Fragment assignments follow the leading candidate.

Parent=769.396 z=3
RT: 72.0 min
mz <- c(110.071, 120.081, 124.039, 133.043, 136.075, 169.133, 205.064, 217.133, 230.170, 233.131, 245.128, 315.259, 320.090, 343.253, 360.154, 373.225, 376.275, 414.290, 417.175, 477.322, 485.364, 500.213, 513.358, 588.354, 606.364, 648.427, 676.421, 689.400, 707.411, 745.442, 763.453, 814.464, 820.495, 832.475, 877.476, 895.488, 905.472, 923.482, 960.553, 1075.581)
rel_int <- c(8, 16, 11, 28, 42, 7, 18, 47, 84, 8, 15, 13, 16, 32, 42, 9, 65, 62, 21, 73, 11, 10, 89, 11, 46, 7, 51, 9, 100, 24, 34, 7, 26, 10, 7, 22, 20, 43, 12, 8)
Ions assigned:
376.275 → y1 +K[+229.1629]
477.322 → y2 +T
606.364 → y3 +E
707.411 → y4 +T
820.495 → y5 +I
343.253 → b1 +[+229.1629]-I
414.290 → b2 +A
513.358 → b3 +V
676.421 → b4 +Y
763.453 → b5 +S
923.482 → b6 +C[+57.0215]
588.354 → y3-H2O
689.400 → y4-H2O
960.553 → y7-CH4SO
1075.581 → y8-CH4SO
745.442 → b5-H2O
905.472 → b6-H2O
315.259 → a1
485.364 → a3
648.427 → a4
895.488 → a6
205.064 → int(GM[+15.9949])
217.133 → int(PF-CO)
245.128 → int(PF)
320.090 → int(DGM[+15.9949])
360.154 → int(PFD)
417.175 → int(PFDG)
120.081 → imm F
133.043 → imm C(cam)
136.075 → imm Y
230.170 → intact tag
Possible sequences: {"[+229.1629]-IAVYSC[+57.0215]PFDGM[+15.9949]ITETK[+229.1629]": "99%"}
PTMs: a TMT 6/10/11-plex tag on the N-terminus, carbamidomethylation on C6, oxidation on M11 and a TMT 6/10/11-plex tag on K16
Elemental formula: C97[13C]8H166N20[15N]2O31S2
Calculated mass: 2305.1740 Da
Share of listed intensity explained: 93%
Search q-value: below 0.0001

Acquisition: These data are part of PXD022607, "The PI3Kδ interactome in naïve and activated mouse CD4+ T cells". organism=Mus musculus. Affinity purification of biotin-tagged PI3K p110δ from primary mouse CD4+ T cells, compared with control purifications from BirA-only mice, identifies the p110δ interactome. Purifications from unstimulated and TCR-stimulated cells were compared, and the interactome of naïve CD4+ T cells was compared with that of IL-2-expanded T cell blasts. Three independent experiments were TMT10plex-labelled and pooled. Conditions of this sample: material: CD4+ T cell blasts; extract: streptavidin affinity purification; mixed: p110δ-AviTag vs control pull-down, unstimulated vs TCR-stimulated. Protease: trypsin. Acquisition: HCD on Q Exactive Plus.